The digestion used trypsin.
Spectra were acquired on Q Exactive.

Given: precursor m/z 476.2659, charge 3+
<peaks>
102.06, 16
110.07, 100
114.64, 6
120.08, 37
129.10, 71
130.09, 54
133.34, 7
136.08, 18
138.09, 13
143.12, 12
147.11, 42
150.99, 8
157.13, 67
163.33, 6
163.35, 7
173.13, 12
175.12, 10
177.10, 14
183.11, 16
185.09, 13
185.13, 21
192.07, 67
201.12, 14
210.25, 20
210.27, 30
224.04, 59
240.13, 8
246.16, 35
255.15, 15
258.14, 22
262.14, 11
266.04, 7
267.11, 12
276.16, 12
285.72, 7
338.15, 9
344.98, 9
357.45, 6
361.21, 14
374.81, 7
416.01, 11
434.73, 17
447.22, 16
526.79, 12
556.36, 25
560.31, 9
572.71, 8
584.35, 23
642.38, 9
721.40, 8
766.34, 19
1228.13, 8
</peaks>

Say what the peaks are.
Imm-E at 102.06, Imm-H at 110.07, y1-H2O at 129.10, y1-NH3 at 130.09, y1 at 147.11, y2-H2O at 258.14, y2 at 276.16, b6^2 at 361.21, b7^2 at 434.73, b9^2 at 526.79, a5 at 556.36, b5 at 584.35, y6-CH4SO at 642.38

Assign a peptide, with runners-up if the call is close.
RNISIHM(ox)LAVEK - 0.99

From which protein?
Putative dipeptidase YkvY (ykvY, O31689), residues 93 to 104.